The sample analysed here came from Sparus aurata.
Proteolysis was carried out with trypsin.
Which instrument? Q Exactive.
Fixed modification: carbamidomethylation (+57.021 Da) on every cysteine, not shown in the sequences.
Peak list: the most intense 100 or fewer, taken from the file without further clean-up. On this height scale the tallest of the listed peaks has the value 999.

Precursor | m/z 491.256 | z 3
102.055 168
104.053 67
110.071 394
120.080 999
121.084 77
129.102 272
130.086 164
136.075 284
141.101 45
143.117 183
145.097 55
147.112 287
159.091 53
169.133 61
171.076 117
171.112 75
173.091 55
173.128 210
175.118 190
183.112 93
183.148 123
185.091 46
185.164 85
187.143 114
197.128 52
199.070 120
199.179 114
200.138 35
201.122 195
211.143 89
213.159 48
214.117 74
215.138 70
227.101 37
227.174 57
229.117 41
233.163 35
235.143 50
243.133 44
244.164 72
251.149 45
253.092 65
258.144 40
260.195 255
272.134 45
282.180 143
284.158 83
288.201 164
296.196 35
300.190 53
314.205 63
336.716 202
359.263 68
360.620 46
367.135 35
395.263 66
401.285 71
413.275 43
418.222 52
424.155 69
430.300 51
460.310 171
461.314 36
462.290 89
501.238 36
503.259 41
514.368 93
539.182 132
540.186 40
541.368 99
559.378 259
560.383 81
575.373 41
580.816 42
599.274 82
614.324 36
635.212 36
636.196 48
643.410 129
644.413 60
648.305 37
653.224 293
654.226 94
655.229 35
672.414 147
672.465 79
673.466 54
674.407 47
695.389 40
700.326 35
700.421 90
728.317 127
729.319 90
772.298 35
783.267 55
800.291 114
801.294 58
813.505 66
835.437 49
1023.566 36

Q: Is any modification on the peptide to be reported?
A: No modification to report.

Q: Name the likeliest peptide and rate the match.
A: HDNGDNFLVTVLK - almost certain

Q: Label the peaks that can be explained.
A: 110.071 -> imm H, 120.080 -> imm F, 121.084 -> imm F M+1, 129.102 -> y_1-H2O, 130.086 -> y_1-NH3, 147.112 -> y_1, 253.092 -> b_2, 260.195 -> y_2, 282.180 -> VTV-H2O internal, 296.196 -> LVT-H2O internal, 300.190 -> VTV internal, 314.205 -> LVT internal, 359.263 -> y_3, 367.135 -> b_3, 413.275 -> LVTV internal, 424.155 -> b_4, 460.310 -> y_4, 461.314 -> y_4 M+1, 539.182 -> b_5, 540.186 -> b_5 M+1, 541.368 -> y_5-H2O, 559.378 -> y_5, 560.383 -> y_5 M+1, 635.212 -> b_6-H2O, 636.196 -> b_6-NH3, 653.224 -> b_6, 654.226 -> b_6 M+1, 655.229 -> b_6 M+2, 672.465 -> y_6, 673.466 -> y_6 M+1, 772.298 -> a_7, 783.267 -> b_7-NH3, 800.291 -> b_7, 801.294 -> b_7 M+1

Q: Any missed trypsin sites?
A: Zero.

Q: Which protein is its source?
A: Eukaryotic translation initiation factor 5A (eif5a2, A0A671YTM4), residues 128 to 140.